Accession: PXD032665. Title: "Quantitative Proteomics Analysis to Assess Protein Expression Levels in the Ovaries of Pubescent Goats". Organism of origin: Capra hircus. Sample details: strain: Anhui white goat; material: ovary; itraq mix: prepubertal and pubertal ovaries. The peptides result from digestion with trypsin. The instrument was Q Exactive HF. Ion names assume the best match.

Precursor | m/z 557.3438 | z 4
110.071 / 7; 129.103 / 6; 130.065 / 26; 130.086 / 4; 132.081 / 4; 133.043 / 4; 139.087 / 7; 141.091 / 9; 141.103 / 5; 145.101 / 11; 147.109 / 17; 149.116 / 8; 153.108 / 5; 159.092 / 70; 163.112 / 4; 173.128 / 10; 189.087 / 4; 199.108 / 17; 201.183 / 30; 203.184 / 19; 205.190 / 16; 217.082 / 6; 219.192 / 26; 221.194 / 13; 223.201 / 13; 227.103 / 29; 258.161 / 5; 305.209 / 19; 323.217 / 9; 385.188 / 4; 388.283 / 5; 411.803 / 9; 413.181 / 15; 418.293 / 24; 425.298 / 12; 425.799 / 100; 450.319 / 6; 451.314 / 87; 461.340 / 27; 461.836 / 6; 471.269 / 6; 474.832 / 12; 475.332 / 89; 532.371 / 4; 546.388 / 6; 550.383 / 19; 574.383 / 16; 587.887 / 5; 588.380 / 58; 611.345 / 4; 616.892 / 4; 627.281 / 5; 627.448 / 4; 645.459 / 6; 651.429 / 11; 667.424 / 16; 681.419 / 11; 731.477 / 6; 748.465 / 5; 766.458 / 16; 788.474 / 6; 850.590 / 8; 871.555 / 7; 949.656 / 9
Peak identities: y1 (451.31), y2 (550.38), y3 (651.43), y4 (766.46), b1 (418.29), b2 (850.59), b2++ (425.80), b3 (949.66), b3++ (475.33), b5++ (588.38), b6++ (681.42), y2-H2O (532.37), DT-CO internal (189.09), PE-CO internal (199.11), DT internal (217.08), PE internal (227.10), PEW internal (413.18), Imm-W (159.09), intact tag (305.21)
Matches: {"[iTRAQ8plex]-LK[iTRAQ8plex]VPEWVDTVK[iTRAQ8plex]": "very strong, 99%"}
Elemental formula: C83[13C]21H172N23[15N]3O26
Mass error: -4.1 ppm